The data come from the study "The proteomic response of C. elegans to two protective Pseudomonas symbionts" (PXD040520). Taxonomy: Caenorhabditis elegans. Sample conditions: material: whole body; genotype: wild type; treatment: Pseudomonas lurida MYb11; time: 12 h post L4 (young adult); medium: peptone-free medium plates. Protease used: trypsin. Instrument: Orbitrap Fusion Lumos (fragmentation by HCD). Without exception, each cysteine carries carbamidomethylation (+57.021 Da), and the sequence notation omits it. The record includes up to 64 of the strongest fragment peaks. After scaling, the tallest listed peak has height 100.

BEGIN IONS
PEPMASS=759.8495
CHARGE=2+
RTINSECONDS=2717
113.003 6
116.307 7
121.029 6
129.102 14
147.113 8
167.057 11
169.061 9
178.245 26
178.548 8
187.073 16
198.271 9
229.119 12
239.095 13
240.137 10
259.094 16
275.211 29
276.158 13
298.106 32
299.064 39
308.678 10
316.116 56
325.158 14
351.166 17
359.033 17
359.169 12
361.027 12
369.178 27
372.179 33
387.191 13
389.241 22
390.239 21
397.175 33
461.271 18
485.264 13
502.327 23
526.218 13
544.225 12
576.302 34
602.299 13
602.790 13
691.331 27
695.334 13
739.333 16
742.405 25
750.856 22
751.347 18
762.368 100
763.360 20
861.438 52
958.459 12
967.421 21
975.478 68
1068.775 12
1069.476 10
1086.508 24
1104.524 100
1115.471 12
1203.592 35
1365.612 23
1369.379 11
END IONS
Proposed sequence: EGEVENVADDADKK
Confidence: 0.99
Modified residues: none
Elemental formula: C61H99N17O28
Share of listed intensity explained: 61%
Bond coverage: 13 of 13
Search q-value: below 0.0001
Source protein: Heat shock protein 90 (hsp-90, Q18688)
Residues: 233-246
Species: Caenorhabditis elegans
Order not fixed by the main ion series: none
Marked peaks:
- y1-18, 129.102
- y1, 147.113
- b2-18, 169.061
- b2, 187.073
- internal-EV, 229.119
- y2, 275.211
- b3-18, 298.106
- b3, 316.116
- y3, 390.239
- b4-18, 397.175
- y4, 461.271
- b5-18, 526.218
- b5, 544.225
- y5, 576.302
- y11(2+), 602.299
- y6, 691.331
- y13(2+), 695.334
- b7-18, 739.333
- prec-18(2+), 750.856
- prec-17(2+), 751.347
- y7, 762.368
- y8, 861.438
- y9-17, 958.459
- y9, 975.478
- y10-18, 1086.508
- y10, 1104.524
- y11, 1203.592